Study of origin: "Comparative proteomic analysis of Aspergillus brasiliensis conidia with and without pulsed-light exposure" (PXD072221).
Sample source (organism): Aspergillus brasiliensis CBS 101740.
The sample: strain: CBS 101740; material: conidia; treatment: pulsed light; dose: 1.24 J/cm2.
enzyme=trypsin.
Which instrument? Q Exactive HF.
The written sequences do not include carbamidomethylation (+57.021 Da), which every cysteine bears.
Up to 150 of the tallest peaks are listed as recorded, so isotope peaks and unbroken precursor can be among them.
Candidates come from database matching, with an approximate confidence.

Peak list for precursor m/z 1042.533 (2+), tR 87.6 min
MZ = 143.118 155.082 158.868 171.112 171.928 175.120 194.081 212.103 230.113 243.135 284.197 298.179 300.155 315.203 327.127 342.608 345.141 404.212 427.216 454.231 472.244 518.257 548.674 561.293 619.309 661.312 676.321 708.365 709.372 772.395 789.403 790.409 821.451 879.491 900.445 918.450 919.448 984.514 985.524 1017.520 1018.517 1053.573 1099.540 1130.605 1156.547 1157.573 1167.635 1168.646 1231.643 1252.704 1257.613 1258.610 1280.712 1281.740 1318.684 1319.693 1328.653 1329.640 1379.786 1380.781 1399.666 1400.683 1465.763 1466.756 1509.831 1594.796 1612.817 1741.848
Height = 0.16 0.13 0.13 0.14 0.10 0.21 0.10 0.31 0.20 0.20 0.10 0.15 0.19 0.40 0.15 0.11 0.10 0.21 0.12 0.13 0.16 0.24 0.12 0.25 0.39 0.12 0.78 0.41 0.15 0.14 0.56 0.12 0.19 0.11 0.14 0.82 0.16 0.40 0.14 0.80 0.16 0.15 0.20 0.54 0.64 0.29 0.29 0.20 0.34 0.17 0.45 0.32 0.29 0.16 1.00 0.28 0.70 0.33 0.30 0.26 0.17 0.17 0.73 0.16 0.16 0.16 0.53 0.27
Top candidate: ATGLEFFSTLVELGTNGAEK, probability 0.99
PTMs: none
Elemental formula: C93H146N22O32
Share of listed intensity explained: 53%
Backbone bonds with an ion: 14 of 19
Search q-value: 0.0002
Protein match: malate dehydrogenase (ASPBRDRAFT_67945, A0A1L9UC22)
Protein positions: 271-290
Organism: Aspergillus brasiliensis
Precursor neutral mass: 2083.051 Da
Stretches of unproven order: A1-G3, G17-K20
Interpreted peaks:
* 404.212 = y4
* 518.257 = y5
* 676.321 = y7
* 789.403 = y8
* 918.450 = y9
* 1017.520 = y10
* 1130.605 = y11
* 1231.643 = y12
* 1318.684 = y13
* 1612.817 = y15
* 1741.848 = y16
* 230.113 = b3
* 472.244 = b5
* 619.309 = b6
* 1465.763 = b14
* 900.445 = y9-H2O
* 1594.796 = y15-H2O
* 155.082 = b2-H2O
* 212.103 = b3-H2O
* 454.231 = b5-H2O
* 143.118 = int(GL-CO)
* 171.112 = int(GL)
* 243.135 = int(LE)
* 300.155 = int(GLE)
* 790.409 = y8 13C
* 919.448 = y9 13C
* 1018.517 = y10 13C
* 1319.693 = y13 13C
* 1466.756 = b14 13C